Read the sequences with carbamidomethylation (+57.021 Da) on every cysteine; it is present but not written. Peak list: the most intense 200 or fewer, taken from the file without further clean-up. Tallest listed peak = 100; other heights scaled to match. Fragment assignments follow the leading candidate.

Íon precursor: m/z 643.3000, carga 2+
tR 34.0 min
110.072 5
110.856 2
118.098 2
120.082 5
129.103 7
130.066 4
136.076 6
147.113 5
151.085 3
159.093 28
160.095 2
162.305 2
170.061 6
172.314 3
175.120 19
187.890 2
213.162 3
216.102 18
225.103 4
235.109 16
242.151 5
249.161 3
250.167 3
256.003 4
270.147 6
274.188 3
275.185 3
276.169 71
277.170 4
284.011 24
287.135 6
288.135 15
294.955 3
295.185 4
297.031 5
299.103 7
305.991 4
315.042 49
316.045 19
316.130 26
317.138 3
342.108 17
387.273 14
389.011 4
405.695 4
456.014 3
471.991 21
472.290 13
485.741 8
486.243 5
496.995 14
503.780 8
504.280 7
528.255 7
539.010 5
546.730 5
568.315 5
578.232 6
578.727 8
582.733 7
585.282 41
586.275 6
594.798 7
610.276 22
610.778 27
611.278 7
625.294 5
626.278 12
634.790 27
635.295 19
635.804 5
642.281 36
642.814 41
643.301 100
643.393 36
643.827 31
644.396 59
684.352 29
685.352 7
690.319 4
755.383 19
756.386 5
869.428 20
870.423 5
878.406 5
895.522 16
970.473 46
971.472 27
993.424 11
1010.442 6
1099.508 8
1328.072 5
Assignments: y1 at 175.12, y2 at 276.17, y4 at 528.26, y5 at 585.28, y6 at 684.35, y7 at 755.38, y8 at 869.43, y9 at 970.47, y9++ at 485.74, y10 at 1099.51, b2 at 316.13, b9 at 1010.44, b9-NH3 at 993.42, a2 at 288.14, prec-NH3++ at 634.79, prec++ at 643.30, int TNA at 287.14, imm(H) at 110.07, imm(W) at 159.09, imm(W) 13C at 160.10, y2 13C at 277.17, y9++ 13C at 486.24, prec-NH3++ 13C at 635.30, y6 13C at 685.35, y7 13C at 756.39, y9 13C at 971.47
Peptide: WETNAVGHDTR
ID confidence: high
Next best: none close
Precursor error: +0.6 ppm; Intensity explained: 45%; Source protein: Parathyroid hormone 2 receptor (PTH2R, P49190); Protein positions: 345-355; Organism: Homo sapiens

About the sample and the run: Origin (species): Homo sapiens. Dissociation method: HCD.